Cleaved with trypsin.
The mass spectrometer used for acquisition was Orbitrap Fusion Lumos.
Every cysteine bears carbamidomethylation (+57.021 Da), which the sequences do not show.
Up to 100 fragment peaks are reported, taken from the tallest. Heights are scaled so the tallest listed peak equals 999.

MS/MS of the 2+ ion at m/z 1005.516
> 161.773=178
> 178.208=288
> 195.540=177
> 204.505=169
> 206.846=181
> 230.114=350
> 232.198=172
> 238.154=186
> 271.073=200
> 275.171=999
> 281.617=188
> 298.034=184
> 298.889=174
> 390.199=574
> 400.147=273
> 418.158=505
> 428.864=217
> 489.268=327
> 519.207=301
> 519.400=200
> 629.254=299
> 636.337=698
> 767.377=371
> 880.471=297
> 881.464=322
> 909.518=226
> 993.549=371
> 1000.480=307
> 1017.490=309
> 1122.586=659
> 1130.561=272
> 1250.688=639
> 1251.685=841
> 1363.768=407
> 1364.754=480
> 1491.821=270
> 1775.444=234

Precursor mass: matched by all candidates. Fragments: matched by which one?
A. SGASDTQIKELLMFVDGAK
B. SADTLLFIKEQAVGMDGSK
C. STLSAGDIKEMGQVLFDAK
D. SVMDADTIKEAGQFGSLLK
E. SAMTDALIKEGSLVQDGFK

Option A: SGASDTQIKELLMFVDGAK. Matched b and y ions by option: 15 for A, 0 for B, 0 for C, 0 for D and 0 for E.

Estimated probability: 99%
Annotation: int. TQ 230.114, y3 275.171, y4 390.199, b5-H2O 400.147, b5 418.158, y5 489.268, b6 519.207, b7-H2O 629.254, y6 636.337, y7 767.377, y8 880.471, y9 993.549, b10 1017.490, y10 1122.586, b11 1130.561, y11 1250.688, y11 isotope 1251.685, y12 1363.768, y13 1491.821